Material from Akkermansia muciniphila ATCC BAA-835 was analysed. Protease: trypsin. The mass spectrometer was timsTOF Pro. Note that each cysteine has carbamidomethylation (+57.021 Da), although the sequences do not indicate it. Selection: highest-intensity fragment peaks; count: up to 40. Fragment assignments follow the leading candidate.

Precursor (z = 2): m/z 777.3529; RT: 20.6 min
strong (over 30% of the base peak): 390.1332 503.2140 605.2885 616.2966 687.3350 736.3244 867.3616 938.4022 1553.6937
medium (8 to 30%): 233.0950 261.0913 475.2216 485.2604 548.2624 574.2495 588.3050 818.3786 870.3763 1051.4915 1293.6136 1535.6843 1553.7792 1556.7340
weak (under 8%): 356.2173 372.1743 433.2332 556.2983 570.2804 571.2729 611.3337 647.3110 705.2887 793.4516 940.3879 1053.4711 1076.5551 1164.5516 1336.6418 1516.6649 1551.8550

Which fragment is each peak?
ion	m/z
y4	433.2332
y5	548.2624
y6	605.2885
y7	736.3244
y8	867.3616
y9	938.4022
y10	1051.4915
y12	1293.6136
y12^2	647.3110
b2	261.0913
b3	390.1332
b4	503.2140
b5	616.2966
b6	687.3350
b7	818.3786
a2	233.0950
a4	475.2216
a5	588.3050
p	1553.6937
internal-ELL	356.2173
internal-EEL	372.1743
internal-EELL	485.2604

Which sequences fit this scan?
{"MEELLAMMGDGTQK": 0.99}

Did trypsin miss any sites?
No.

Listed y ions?
y4, y5, y6, y7, y8, y9, y10 and y12.

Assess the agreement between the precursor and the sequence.
Theoretical m/z 777.3540; mass error -1.5 ppm.